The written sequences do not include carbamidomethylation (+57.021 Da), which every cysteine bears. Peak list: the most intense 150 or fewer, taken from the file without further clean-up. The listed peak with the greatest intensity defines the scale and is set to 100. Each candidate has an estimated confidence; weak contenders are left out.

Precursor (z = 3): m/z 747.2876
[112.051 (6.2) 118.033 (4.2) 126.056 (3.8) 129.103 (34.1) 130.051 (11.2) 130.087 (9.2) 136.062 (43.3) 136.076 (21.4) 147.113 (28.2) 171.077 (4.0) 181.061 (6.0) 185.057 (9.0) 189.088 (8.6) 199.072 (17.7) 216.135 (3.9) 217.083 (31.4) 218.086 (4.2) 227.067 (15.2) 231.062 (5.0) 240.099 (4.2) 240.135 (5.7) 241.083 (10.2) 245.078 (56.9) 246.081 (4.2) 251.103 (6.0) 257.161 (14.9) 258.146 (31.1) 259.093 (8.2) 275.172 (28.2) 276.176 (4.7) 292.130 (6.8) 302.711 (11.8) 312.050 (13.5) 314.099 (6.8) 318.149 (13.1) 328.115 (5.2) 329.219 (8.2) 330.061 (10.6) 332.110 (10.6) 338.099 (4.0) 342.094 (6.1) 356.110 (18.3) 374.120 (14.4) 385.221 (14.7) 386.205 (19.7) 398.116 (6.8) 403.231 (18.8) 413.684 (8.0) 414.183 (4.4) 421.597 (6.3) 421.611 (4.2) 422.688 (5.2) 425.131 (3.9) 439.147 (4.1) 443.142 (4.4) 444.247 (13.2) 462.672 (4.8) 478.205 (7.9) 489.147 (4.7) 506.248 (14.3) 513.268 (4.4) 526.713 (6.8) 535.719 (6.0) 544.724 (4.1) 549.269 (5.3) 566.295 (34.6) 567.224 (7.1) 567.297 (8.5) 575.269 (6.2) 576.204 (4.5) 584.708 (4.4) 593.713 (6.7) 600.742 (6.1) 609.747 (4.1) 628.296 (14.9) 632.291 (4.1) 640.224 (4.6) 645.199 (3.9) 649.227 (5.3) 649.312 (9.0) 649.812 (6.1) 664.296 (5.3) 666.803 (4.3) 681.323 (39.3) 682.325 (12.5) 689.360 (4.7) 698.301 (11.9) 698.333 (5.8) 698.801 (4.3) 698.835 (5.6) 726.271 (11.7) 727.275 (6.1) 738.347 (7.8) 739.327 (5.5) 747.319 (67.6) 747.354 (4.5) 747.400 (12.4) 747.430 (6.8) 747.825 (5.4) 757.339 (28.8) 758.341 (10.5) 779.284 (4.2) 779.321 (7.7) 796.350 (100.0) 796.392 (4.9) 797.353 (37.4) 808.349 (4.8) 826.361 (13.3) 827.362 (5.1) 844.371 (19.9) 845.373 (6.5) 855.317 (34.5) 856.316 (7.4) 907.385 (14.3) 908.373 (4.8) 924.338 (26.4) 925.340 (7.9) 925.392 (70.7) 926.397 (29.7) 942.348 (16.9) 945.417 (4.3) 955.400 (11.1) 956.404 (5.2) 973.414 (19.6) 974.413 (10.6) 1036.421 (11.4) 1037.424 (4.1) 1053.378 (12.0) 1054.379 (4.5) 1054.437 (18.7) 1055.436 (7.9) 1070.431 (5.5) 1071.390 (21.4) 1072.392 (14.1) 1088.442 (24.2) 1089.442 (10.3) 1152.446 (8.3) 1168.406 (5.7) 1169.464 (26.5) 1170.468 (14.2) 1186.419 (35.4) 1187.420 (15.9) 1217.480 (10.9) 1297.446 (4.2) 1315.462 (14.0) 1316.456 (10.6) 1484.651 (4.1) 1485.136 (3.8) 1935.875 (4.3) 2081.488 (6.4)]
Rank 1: KSLDS[Phospho]DESEDEEDDYQQK, very high
Molecular formula: C86H131N22O46P; Monoisotopic mass: 2238.8325 Da; Mass error: +3.8 ppm; Intensity explained: 72%; Measured neutral mass: 2238.841 Da
Identified fragments:
129.103 → y(1)-H2O+
130.087 → y(1)-NH3+
136.076 → imm. Y
147.113 → y(1)+
189.088 → int ES-CO
199.072 → int ES-H2O
216.135 → b(2)+
217.083 → int ES
218.086 → int ES isotope
227.067 → int DE-H2O
231.062 → int DD
241.083 → int EE-H2O
245.078 → int DE
246.081 → int DE isotope
257.161 → y(2)-H2O+
258.146 → y(2)-NH3+
259.093 → int EE
275.172 → y(2)+
276.176 → y(2)+ isotope
292.130 → int YQ
314.099 → int DES-H2O
329.219 → b(3)+
332.110 → int DES
356.110 → int EDE-H2O
374.120 → int EDE
385.221 → y(3)-H2O+
386.205 → y(3)-NH3+
403.231 → y(3)+
422.688 → b(8)-H3PO4++
444.247 → b(4)+
462.672 → b(8)-H2O++
489.147 → int DEED
513.268 → b(5)-H3PO4+
544.724 → b(10)-H3PO4++
549.269 → y(4)-NH3+
566.295 → y(4)+
567.297 → y(4)+ isotope
584.708 → b(10)-H2O++
593.713 → b(10)++
628.296 → b(6)-H3PO4+
649.227 → b(11)-H2O++
664.296 → y(5)-NH3+
681.323 → y(5)+
682.325 → y(5)+ isotope
726.271 → b(6)+
727.275 → b(6)+ isotope
757.339 → b(7)-H3PO4+
758.341 → b(7)-H3PO4+ isotope
779.321 → y(6)-NH3+
796.350 → y(6)+
797.353 → y(6)+ isotope
844.371 → b(8)-H3PO4+
845.373 → b(8)-H3PO4+ isotope
855.317 → b(7)+
856.316 → b(7)+ isotope
907.385 → y(7)-H2O+
908.373 → y(7)-NH3+
924.338 → b(8)-H2O+
925.340 → b(8)-H2O+ isotope
925.392 → y(7)+
926.397 → y(7)+ isotope
942.348 → b(8)+
973.414 → b(9)-H3PO4+
974.413 → b(9)-H3PO4+ isotope
1036.421 → y(8)-H2O+
1037.424 → y(8)-H2O+ isotope
1053.378 → b(9)-H2O+
1054.379 → b(9)-H2O+ isotope
1054.437 → y(8)+
1055.436 → y(8)+ isotope
1071.390 → b(9)+
1072.392 → b(9)+ isotope
1088.442 → b(10)-H3PO4+
1089.442 → b(10)-H3PO4+ isotope
1152.446 → y(9)-NH3+
1168.406 → b(10)-H2O+
1169.464 → y(9)+
1170.468 → y(9)+ isotope
1186.419 → b(10)+
1187.420 → b(10)+ isotope
1217.480 → b(11)-H3PO4+
1297.446 → b(11)-H2O+
1315.462 → b(11)+
1316.456 → b(11)+ isotope

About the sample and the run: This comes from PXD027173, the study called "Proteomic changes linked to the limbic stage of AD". The material is from Homo sapiens. Sample details: material: brain tissue, perirhinal cortex; clinical group: Alzheimer's disease (Braak stage III-IV); extract: Fe(III)-IMAC phosphopeptide enrichment. Proteolysis was carried out with trypsin. Instrument: Q Exactive HF (fragmentation by HCD).